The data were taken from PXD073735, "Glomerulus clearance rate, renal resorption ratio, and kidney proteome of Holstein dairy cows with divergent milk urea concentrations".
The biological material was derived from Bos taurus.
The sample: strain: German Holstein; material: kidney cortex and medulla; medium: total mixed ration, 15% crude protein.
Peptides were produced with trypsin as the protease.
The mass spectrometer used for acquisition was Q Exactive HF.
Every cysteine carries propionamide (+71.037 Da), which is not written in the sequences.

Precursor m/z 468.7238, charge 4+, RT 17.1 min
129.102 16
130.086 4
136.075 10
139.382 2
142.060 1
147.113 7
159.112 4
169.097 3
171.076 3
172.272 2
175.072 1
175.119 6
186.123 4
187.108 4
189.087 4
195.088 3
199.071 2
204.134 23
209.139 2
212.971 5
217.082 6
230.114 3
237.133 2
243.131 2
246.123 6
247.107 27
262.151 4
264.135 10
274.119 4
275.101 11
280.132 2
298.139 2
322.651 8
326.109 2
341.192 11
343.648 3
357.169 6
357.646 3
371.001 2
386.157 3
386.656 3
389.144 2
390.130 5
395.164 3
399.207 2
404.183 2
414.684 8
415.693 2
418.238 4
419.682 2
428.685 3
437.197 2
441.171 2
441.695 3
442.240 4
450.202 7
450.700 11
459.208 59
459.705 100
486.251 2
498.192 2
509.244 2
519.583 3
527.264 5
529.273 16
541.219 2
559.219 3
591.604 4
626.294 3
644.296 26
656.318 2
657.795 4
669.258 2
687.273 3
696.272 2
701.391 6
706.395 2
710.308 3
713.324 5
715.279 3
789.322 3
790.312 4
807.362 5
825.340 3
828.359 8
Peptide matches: {"VSELEKDTAAN[Deamidated]GEQHSR": "99%"}
Modified residues: deamidation on N11; Monoisotopic mass: 1870.8657 Da; Share of listed intensity explained: 16%; Bonds covered: 12 of 16; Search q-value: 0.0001; Protein match: Rab11 family-interacting protein 3 (RAB11FIP3, A0A3Q1LHY8); Protein positions: 458-474; Observed mass: 1870.866 Da; Residues whose order the peaks leave open: L4-E5, K6-A9
Peaks accounted for:
159.112 a2
169.097 b2-H2O
175.119 y1
187.108 b2
262.151 y2
264.135 y4²⁺
298.139 b3-H2O
357.169 y6²⁺
399.207 y3
414.684 y7²⁺
441.695 y8-NH3²⁺
450.202 y8²⁺
519.583 y14³⁺
527.264 y4
591.604 y16³⁺
656.318 y5
657.795 y12²⁺
713.324 y6
828.359 y7